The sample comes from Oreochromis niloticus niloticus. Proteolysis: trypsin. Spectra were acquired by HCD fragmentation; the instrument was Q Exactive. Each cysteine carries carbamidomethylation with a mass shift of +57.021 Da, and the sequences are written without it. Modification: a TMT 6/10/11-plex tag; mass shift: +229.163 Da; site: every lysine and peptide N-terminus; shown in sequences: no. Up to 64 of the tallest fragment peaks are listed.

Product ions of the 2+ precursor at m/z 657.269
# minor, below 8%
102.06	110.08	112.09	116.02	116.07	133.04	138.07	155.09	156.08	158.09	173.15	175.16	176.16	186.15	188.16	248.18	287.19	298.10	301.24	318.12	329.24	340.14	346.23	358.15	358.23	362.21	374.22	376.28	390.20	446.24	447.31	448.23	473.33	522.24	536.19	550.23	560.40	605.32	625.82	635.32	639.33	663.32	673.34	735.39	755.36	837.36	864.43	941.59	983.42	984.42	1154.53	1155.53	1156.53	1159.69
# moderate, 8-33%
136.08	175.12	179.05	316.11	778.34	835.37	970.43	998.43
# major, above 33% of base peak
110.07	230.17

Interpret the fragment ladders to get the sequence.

The neutral mass calculated from the precursor m/z 657.269 and charge 2+ is 1312.523 Da.

Starting from water plus a proton (19.018), the y series reads from the C-terminus:
y1 179.05: +160.03 = C(+57.02)
y2 316.11: +137.06 = H
y4 536.19: +220.08 = a gap that fits G + Y (order open)
Delta mass, final y ion to intact peptide (MH+): 777.34 = residues not identified by this step

b ions in order from the N-terminus, measured from a proton (1.007):
b1 390.20: +389.19 = C(+57.02) with the terminal +229.16
b2 550.23: +160.03 = C(+57.02)
b3 663.32: +113.09 = L/I
b4 778.34: +115.02 = D
b5 835.37: +57.03 = G
b6 998.43: +163.06 = Y
How far from the last b ion to MH+ minus water? 297.09 = a gap that fits C(+57.02) + H (order open)

The spectrum is assigned to CCLDGYHC, calculated mass 1312.520 Da. The steps do not tell L from I, so the letters chosen there are not shown by the ladders.

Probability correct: 99%
Peak assignments: 110.07 [immonium H], 133.04 [immonium C(cam)], 136.08 [immonium Y], 179.05 [y1], 230.17 [tag ion], 298.10 [y2-H2O], 316.11 [y2], 358.15 [internal-GYH], 362.21 [a1], 390.20 [b1], 522.24 [a2], 536.19 [y4], 550.23 [b2], 635.32 [a3], 663.32 [b3], 778.34 [b4], 835.37 [b5], 970.43 [a6], 998.43 [b6]